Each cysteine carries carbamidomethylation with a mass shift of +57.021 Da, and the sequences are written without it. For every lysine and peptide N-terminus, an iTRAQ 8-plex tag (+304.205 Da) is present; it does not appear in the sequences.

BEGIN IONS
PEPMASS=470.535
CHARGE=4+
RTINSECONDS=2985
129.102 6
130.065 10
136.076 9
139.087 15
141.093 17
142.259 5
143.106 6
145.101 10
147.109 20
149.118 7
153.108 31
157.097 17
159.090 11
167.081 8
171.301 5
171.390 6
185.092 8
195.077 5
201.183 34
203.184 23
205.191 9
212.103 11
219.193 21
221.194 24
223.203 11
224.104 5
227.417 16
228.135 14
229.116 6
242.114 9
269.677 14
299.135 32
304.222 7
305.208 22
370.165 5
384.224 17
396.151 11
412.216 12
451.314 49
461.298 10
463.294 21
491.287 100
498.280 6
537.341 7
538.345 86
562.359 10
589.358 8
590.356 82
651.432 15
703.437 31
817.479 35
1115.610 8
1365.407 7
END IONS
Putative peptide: WVINPSGGLISK
How sure: 0.99
Other possibilities: none
PTMs: only the fixed ones | Formula: C73[13C]14H143N21[15N]2O22 | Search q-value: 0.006
Interpreted peaks: 451.314 -> y1, 538.345 -> y2, 269.677 -> y2++, 651.432 -> y3, 491.287 -> b1, 590.356 -> b2, 703.437 -> b3, 817.479 -> b4, 1115.610 -> b8, 463.294 -> a1, 562.359 -> a2, 157.097 -> int(PS-CO), 167.081 -> int(PS-H2O), 185.092 -> int(PS), 299.135 -> int(NPS), 412.216 -> int(INPS), 159.090 -> Imm-W, 305.208 -> cleaved tag

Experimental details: The sample derives from Capra hircus. Recorded for this sample: strain: Anhui white goat; material: ovary; itraq mix: prepubertal and pubertal ovaries. Enzyme: trypsin. The mass spectrometer used for acquisition was Q Exactive HF.